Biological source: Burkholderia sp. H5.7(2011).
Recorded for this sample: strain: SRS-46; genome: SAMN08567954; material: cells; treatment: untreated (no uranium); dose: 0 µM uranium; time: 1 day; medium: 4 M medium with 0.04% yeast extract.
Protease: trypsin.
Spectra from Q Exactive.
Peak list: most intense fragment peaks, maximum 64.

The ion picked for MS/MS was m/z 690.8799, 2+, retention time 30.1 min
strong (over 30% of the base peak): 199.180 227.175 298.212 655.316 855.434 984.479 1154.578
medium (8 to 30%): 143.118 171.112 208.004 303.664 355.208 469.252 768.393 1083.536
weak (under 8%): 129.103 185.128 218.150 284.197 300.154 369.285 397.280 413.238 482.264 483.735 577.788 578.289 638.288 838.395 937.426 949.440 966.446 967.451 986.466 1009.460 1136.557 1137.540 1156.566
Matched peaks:
mz,ion
129.10,y(1)-H2O
143.12,AV-CO internal
171.11,AV internal
185.13,IA internal
199.18,a(2)
218.15,y(2)
227.18,b(2)
284.20,IAV internal
298.21,b(3)
300.15,AVE internal
355.21,y(3)
369.29,a(4)
397.28,b(4)
413.24,IAVE internal
469.25,y(4)
483.74,y(9)-H2O^2
577.79,y(11)^2
578.29,y(11)^2 M+1
638.29,y(6)-NH3
655.32,y(6)
768.39,y(7)
838.40,y(8)-NH3
855.43,y(8)
967.45,y(9)-NH3
984.48,y(9)
1083.54,y(10)
1136.56,y(11)-H2O
1137.54,y(11)-NH3
1154.58,y(11)
Likeliest peptide: IIAVESLGENHAK, probability 99%
Modifications: none
Theoretical neutral mass: 1379.7409 Da
Cleavages seen: 9 of 12
Protein: DNA-directed RNA polymerase subunit alpha (rpoA, A0A107J2S3)
Residues the ladder does not order: G8-E9, A12-K13